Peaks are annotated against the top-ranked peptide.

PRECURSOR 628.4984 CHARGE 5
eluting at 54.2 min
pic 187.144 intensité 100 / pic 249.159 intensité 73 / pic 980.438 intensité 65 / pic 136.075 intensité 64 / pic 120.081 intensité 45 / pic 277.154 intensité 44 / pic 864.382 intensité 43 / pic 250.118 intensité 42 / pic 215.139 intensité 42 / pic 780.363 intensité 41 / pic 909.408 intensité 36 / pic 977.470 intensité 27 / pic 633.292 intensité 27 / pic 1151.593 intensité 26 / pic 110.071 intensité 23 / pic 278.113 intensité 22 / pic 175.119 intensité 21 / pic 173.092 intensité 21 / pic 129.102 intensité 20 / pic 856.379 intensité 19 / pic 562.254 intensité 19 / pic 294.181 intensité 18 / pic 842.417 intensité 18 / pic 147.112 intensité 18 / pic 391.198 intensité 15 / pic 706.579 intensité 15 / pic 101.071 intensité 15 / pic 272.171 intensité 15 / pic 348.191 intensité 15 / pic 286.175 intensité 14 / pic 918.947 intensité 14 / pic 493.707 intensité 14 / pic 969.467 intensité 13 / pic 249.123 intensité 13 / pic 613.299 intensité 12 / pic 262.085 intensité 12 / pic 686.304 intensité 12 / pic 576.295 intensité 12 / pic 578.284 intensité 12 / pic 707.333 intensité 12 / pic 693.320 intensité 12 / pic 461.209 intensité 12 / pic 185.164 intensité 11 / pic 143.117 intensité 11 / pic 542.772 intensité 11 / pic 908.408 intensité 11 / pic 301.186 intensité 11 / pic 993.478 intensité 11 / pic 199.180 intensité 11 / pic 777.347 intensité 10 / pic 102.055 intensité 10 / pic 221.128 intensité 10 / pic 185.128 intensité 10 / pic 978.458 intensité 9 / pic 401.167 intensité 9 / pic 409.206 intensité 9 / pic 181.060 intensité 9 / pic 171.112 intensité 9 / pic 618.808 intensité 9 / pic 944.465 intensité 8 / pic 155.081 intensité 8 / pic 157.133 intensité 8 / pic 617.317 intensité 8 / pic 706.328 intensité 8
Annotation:
* 147.112 = y1
* 301.186 = y3
* 1151.593 = y10
* 576.295 = y10 2+
* 918.947 = y15 2+
* 215.139 = b2
* 129.102 = y1-H2O
* 187.144 = a2
* 686.304 = int(PYC[Carbamidomethyl]HK)
* 101.071 = Q immonium
* 102.055 = E immonium
* 110.071 = H immonium
* 120.081 = F immonium
* 136.075 = Y immonium
Candidate sequences:
  TLTPGGHAEHDGQPYC[Carbamidomethyl]HKPC[Carbamidomethyl]YGILFGPK at M+1 [50%]
  TLTPGGHAEHDGQ[Deamidated]PYC[Carbamidomethyl]HKPC[Carbamidomethyl]YGILFGPK [10%]

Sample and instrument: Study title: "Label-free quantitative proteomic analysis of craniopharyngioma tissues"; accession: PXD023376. The sample under study is from Homo sapiens. Sample details: material: tumor tissue; clinical group: adamantinomatous craniopharyngioma. Digestion protease: trypsin. Recorded with HCD fragmentation (instrument: Q Exactive Plus).